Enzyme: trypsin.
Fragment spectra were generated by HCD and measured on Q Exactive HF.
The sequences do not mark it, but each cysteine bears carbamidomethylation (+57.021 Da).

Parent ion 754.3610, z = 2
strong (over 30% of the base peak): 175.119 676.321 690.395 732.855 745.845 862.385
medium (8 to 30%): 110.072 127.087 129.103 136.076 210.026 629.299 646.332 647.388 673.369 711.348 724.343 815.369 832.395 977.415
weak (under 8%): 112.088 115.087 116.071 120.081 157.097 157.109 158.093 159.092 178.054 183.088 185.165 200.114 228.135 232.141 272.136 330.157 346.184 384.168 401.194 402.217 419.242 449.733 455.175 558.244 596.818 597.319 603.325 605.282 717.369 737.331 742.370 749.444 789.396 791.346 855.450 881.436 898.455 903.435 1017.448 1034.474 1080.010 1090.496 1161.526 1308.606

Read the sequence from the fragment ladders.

With a charge of 2+, the precursor at m/z 754.3610 amounts to 1506.707 Da as a neutral molecule.

Reading the y ions from the C-terminus, with water plus a proton (19.018) as the start:
y1 175.119: +156.101 = R
y3 346.184: +171.065 = perhaps G + N (order unknown)
y5 605.282: +259.098 = perhaps C(+57.02) + V, or M + Q (order unknown)
y6 676.321: +71.039 = A
y7 791.346: +115.025 = D
y8 862.385: +71.039 = A
y9 977.415: +115.030 = D
y10 1090.496: +113.081 = L/I
y11 1161.526: +71.030 = A
y12 1308.606: +147.080 = F
Last y ion to MH+: 199.11 = perhaps A + Q (order unknown)

In the b series, reading runs from the N-terminus and begins at a proton (1.007):
b? 200.114: +199.107 = perhaps A + Q (order unknown)
b? 646.332: +446.218 = a gap (residues unknown)
b? 717.369: +71.037 = A
b? 832.395: +115.026 = D
b? 903.435: +71.040 = A
b? 1034.474: +131.039 = M

Across the two ladders, b 1034.474 to the complement of y 346.184: 128.06 = Q

The steps fix (199.107 Da)FALDADAMQ(171.065 Da)R, where a mass stands for residues that they leave open. L stands for leucine or isoleucine, which have the same mass.

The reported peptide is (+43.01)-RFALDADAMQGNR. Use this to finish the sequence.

The gap of 199.107 is (+43.01)-R, calculated 199.107.
The gap of 171.065 is GN, calculated 171.064.
The peptide's calculated mass is 1506.700 Da.

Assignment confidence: probable
Marked peaks:
745.845 → prec-NH3²⁺
676.321 → y6
175.119 → y1
862.385 → y8
646.332 → b5
815.369 → b7-NH3
832.395 → b7
629.299 → b5-NH3
977.415 → y9
330.157 → b2-NH3
200.114 → b1
120.081 → imm F
401.194 → b3-NH3
1308.606 → y12
158.093 → y1-NH3
112.088 → imm R-NH3
1090.496 → y10
791.346 → y7
1161.526 → y11
903.435 → b8
717.369 → b6
1034.474 → b9
346.184 → y3
157.109 → y1-H2O
272.136 → y2-NH3
605.282 → y5
1017.448 → b9-NH3